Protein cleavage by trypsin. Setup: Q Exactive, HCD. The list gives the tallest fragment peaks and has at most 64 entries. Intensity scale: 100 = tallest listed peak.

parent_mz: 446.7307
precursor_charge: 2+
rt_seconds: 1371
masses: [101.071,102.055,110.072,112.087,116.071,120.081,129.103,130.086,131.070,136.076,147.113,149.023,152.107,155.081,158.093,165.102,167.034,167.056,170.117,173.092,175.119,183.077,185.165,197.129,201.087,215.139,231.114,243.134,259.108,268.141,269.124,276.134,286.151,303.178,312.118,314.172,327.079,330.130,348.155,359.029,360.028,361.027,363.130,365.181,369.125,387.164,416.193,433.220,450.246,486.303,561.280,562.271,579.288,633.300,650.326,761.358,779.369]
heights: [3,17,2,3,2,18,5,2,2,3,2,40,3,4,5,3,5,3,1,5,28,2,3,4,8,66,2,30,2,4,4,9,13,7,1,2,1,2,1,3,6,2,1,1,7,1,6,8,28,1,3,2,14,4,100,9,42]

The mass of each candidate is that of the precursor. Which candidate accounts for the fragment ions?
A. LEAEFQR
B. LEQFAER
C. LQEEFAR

A (LEAEFQR).

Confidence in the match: 99%
Ions assigned: {"y5": 650.33, "a2": 215.14, "y6": 779.37, "b2": 243.13, "y3": 450.25, "y1": 175.12, "imm F": 120.08, "imm E": 102.06, "y4": 579.29, "y2-NH3": 286.15, "y6-H2O": 761.36, "int(FQ)": 276.13, "int(EA)": 201.09, "y3-NH3": 433.22, "y2": 303.18, "int(EA-CO)": 173.09, "y1-NH3": 158.09, "y5-NH3": 633.30, "imm Q": 101.07, "y4-H2O": 561.28, "imm R-NH3": 112.09, "int(EA-H2O)": 183.08, "int(EAE)": 330.13, "b3": 314.17, "int(EAE-H2O)": 312.12, "int(AEF)": 348.16}